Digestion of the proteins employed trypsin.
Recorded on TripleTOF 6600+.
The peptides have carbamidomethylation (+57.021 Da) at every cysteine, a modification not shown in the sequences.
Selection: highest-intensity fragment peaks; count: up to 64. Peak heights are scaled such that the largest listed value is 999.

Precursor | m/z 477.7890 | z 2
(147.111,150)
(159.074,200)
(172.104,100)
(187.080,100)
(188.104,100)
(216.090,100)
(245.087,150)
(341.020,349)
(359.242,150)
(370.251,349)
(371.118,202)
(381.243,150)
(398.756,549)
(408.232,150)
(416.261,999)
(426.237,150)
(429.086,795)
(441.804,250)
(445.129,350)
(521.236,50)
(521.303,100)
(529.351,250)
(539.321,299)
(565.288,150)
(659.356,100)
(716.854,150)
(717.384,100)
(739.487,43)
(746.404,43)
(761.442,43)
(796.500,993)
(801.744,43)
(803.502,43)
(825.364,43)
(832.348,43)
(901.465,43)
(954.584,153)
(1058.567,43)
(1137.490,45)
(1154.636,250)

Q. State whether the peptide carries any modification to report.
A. No, nothing to report.

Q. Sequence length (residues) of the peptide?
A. It contains 10 residues.

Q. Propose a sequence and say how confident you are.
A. SAGPLLGALR
Match confidence: 99%

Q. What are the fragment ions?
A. y4 416.261, y8 796.500, y8(2+) 398.756, y7(2+) 370.251, b6 539.321, y5 529.351, b2 159.074, y3 359.242, b5-18 408.232, b5 426.237, a3 188.104, b6-18 521.303, y7 739.487

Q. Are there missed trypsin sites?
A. Zero.